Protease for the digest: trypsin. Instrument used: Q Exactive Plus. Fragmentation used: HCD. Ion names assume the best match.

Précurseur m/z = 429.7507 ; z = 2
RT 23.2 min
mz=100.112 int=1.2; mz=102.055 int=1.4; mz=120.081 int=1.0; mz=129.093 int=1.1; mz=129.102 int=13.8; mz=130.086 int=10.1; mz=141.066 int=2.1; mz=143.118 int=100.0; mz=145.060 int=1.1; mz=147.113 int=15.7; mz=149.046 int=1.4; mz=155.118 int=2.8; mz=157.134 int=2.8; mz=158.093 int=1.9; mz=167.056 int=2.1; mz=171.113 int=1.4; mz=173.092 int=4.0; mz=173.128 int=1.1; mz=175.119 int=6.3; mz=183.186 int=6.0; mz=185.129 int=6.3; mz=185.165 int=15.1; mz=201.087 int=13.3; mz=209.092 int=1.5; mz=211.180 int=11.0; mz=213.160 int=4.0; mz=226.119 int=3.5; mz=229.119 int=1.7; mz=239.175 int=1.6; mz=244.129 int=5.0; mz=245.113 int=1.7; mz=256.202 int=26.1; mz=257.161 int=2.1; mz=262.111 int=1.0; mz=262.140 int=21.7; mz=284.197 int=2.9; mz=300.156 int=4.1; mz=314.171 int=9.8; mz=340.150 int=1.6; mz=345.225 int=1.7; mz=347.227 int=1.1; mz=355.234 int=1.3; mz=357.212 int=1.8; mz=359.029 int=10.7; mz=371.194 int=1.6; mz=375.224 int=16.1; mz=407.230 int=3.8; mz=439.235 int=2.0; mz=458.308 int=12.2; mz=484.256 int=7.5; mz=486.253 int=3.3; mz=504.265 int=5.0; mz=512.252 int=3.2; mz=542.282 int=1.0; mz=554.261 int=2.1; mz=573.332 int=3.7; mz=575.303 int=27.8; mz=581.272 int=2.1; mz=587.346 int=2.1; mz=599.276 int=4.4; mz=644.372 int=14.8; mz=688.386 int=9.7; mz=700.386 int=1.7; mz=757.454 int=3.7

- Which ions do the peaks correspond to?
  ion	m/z
y1	147.113
y2	262.140
y3	375.224
y4	504.265
y5	575.303
y6	688.386
b1	171.113
b2	284.197
b3	355.234
y1-H2O	129.102
y1-NH3	130.086
y2-H2O	244.129
y2-NH3	245.113
y3-H2O	357.212
y4-H2O	486.253
a1	143.118
a2	256.202
internal IA-CO	157.134
internal AE-CO	173.092
internal IA	185.129
internal AE	201.087
internal LD	229.119
internal IAE	314.171
imm E	102.055

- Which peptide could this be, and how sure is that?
    [+57.0215]-LIAELDK: 0.90

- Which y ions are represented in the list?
  y1, y2, y3, y4, y5 and y6.

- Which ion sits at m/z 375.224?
  m/z 375.224 corresponds to y3, i.e. the last 3 residues (LDK), charge 1+.

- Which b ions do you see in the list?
  b1, b2 and b3.